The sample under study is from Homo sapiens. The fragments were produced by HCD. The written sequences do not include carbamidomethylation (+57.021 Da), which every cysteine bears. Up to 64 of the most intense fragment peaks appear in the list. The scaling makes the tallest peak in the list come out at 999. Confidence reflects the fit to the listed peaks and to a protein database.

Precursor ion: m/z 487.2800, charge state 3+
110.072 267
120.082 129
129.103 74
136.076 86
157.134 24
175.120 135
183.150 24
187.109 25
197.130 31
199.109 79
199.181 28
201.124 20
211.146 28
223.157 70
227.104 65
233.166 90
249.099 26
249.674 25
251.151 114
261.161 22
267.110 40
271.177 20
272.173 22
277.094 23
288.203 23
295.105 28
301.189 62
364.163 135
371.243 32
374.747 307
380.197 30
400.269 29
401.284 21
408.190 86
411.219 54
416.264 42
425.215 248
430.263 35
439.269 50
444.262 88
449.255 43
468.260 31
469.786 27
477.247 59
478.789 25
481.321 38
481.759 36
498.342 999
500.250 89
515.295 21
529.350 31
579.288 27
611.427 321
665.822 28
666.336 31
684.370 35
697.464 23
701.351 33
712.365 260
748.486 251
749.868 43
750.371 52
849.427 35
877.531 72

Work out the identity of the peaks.
m/z 175.120: y1+
m/z 288.203: y2+
m/z 498.342: y4+
m/z 249.674: y4++
m/z 611.427: y5+
m/z 748.486: y6+
m/z 374.747: y6++
m/z 877.531: y7+
m/z 439.269: y7++
m/z 712.365: b6+
m/z 849.427: b7+
m/z 425.215: b7++
m/z 481.759: b8++
m/z 271.177: y2-NH3+
m/z 430.263: y7-H2O++
m/z 478.789: y8-H2O++
m/z 468.260: b4-H2O+
m/z 684.370: a6+
m/z 183.150: int. LP-CO
m/z 199.109: int. TP
m/z 211.146: int. LP
m/z 223.157: int. HL-CO
m/z 227.104: int. PE
m/z 249.099: int. EH-H2O
m/z 251.151: int. HL
m/z 267.110: int. EH
m/z 364.163: int. PEH
m/z 380.197: int. EHL
m/z 477.247: int. PEHL
m/z 110.072: imm H

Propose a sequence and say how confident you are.
RDLTPEHLPLLR
Estimated confidence: 0.90
Other candidates: none close